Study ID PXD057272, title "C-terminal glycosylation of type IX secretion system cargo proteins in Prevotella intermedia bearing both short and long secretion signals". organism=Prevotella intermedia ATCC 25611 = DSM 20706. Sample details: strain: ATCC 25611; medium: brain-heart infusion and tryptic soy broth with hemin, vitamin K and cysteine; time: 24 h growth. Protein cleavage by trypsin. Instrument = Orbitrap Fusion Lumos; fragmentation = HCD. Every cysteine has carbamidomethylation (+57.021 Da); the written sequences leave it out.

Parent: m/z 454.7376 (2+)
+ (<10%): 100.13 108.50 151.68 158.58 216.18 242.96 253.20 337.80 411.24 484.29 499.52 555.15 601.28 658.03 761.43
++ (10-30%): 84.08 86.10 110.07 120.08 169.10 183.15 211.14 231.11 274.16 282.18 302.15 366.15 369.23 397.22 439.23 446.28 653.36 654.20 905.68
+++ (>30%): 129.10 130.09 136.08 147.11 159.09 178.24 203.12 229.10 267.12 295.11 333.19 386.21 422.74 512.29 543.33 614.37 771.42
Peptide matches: {"M[Oxidation]FAPLWK": "firm, 99%"}
Modifications: oxidation on M1; Calculated mass: 907.4626 Da; Precursor mass error: -2.1 ppm; Matched intensity: 67%; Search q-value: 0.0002; Neutral mass: 907.461 Da
Assigned peaks:
84.08: immonium K-NH3
86.10: immonium L/I
120.08: immonium F
129.10: y_1-H2O
130.09: y_1-NH3
147.11: y_1
159.09: immonium W
169.10: internal-AP
183.15: internal-PL-CO
211.14: internal-PL
231.11: b_2-CH4SO
267.12: a_2
282.18: internal-APL
295.11: b_2
302.15: b_3-CH4SO
333.19: y_2
366.15: b_3
397.22: internal-PLW
422.74: prec-CH4SO++
446.28: y_3
512.29: b_5-CH4SO
543.33: y_4
614.37: y_5
761.43: y_6